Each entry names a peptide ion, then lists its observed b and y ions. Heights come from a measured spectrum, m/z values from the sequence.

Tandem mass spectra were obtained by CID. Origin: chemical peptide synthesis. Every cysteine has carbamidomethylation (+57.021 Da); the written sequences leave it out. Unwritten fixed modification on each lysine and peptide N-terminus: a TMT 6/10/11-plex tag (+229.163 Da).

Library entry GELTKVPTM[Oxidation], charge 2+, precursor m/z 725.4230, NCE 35
BEGIN PEAKS
267.101:0.020 y2
287.192:0.030 b1
364.154:0.230 y3
416.234:0.150 b2
463.222:0.050 y4
494.316:0.300 b5^2+
529.318:0.370 b3
543.850:1.000 b6^2+
592.376:0.070 b7^2+
630.366:0.100 b4
642.900:0.580 b8^2+
820.480:0.050 y5
921.528:0.060 y6
987.624:0.150 b5
1034.612:0.080 y7
1086.692:0.590 b6
END PEAKS

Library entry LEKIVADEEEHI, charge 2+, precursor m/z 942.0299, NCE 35
BEGIN PEAKS
269.161:0.030 y2
343.254:0.020 b1
398.203:0.030 y3
471.214:0.020 y8^2+
472.297:0.040 b2
527.246:0.040 y4
527.756:0.010 y9^2+
556.876:0.050 b6^2+
614.389:0.220 b7^2+
656.289:0.380 y5
678.911:0.080 b8^2+
706.385:0.010 y10^2+
743.432:0.210 b9^2+
770.906:0.020 y11^2+
771.316:0.050 y6
807.953:0.670 b10^2+
829.555:0.300 b3
842.353:0.120 y7
876.483:1.000 b11^2+
1041.707:0.110 b5
1054.505:0.020 y9
1112.744:0.060 b6
1227.771:0.280 b7
1356.814:0.050 b8
1411.763:0.020 y10
1485.856:0.070 b9
1614.899:0.170 b10
END PEAKS

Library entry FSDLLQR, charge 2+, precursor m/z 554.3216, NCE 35
BEGIN PEAKS
175.119:0.070 y1
303.178:0.020 y2
377.239:0.060 b1
416.262:0.020 y3
464.271:0.030 b2
529.346:0.980 y4
579.298:1.000 b3
644.373:0.020 y5
692.382:0.240 b4
731.405:0.100 y6
805.466:0.230 b5
933.524:0.170 b6
END PEAKS